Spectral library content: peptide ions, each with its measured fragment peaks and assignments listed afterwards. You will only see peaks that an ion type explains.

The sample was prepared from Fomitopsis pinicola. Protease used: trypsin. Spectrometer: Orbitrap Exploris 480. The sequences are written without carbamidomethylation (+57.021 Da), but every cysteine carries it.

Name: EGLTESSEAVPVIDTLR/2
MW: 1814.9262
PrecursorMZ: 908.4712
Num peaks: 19
175.119 11 y1
187.072 11 b2
197.127 4 internal VP
231.098 7 internal TE
300.154 5 b3
383.192 13 b4-18
389.252 14 y3
401.206 6 b4
504.277 8 y4
512.238 5 b5-18
599.268 5 b6-18
813.481 100 y7
886.380 8 b9-18
912.550 19 y8
983.595 31 y9
1112.632 17 y10
1199.665 29 y11
1286.693 42 y12
1415.734 19 y13
Probability correct: 0.99

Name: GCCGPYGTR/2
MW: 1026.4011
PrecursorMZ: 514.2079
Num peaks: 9
133.043 8 immonium C(cam)
136.075 6 immonium Y
157.109 8 y1-18
158.092 9 y1-17
175.119 100 y1
218.059 11 b2
593.302 15 y5
650.327 18 y6
810.352 20 y7
Probability correct: 0.99

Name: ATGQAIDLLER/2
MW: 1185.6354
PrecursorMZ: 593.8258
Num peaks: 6
145.097 52 a2
173.092 100 b2
175.119 21 y1
645.355 11 y5
758.434 6 y6
829.474 11 y7
Probability correct: 0.99